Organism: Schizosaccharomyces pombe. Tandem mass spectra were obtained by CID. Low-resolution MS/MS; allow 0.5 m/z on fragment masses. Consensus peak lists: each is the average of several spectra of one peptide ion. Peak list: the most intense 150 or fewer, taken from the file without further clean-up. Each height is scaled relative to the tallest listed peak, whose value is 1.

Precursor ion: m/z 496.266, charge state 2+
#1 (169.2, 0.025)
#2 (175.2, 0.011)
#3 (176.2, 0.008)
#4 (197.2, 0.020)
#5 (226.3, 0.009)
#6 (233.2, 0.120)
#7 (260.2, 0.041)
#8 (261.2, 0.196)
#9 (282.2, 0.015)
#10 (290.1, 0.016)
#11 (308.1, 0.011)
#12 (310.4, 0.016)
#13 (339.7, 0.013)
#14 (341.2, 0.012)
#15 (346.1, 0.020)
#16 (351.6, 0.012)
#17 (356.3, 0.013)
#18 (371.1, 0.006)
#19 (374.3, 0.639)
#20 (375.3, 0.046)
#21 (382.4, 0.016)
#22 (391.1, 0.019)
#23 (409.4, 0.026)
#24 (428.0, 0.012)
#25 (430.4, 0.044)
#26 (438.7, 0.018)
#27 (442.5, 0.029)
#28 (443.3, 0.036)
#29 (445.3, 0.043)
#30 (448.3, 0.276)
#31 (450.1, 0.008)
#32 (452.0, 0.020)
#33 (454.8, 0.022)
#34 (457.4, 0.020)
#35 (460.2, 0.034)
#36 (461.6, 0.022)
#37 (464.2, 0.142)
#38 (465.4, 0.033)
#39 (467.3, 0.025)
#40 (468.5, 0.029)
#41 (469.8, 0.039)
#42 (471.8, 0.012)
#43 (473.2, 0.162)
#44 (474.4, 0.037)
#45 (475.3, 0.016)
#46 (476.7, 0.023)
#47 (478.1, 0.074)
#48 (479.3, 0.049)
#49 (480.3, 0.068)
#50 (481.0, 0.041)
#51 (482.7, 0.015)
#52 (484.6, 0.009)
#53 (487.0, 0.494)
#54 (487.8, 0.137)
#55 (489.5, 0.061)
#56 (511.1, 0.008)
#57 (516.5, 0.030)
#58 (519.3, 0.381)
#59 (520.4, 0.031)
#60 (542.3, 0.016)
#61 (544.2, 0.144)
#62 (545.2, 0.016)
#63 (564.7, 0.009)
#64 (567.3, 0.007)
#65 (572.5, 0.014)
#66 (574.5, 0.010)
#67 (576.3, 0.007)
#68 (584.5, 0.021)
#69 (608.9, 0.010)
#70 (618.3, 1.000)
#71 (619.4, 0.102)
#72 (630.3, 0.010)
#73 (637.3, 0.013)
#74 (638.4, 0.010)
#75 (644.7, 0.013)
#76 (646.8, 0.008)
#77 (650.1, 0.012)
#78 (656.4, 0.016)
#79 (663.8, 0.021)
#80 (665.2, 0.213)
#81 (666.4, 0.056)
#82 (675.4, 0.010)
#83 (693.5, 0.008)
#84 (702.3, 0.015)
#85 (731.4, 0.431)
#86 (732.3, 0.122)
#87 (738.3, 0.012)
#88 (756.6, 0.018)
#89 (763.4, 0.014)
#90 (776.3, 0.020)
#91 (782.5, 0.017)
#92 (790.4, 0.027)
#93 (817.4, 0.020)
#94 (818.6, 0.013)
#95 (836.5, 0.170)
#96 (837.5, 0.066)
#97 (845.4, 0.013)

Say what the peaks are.
448.3 y4, 519.3 y5 +A, 260.2 y5++, 618.3 y6 +V, 731.4 y7 +I, 261.2 b2 +M(+15.99)L, 374.3 b3 +I, 473.2 b4 +V, 544.2 b5 +A, 817.4 b8 +GTD, 233.2 a2, 445.3 a4, 487.0 p-H2O++, 375.3 b3 13C, 474.4 b4 13C, 520.4 y5 13C, 545.2 b5 13C, 619.4 y6 13C, 732.3 y7 13C, 818.6 b8 13C

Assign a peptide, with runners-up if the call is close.
M(+15.99)LIVAGTDR
Confidence in the match: high

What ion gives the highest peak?
You are looking at y6 at m/z 618.3, which corresponds to the last 6 residues (VAGTDR), charge 1+.

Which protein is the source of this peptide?
Protein phosphatase methylesterase 1 (ppe1, Q9P7D2), residues 272 to 280.

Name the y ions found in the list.
y4, y5, y6 and y7.

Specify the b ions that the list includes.
b2, b3, b4, b5 and b8.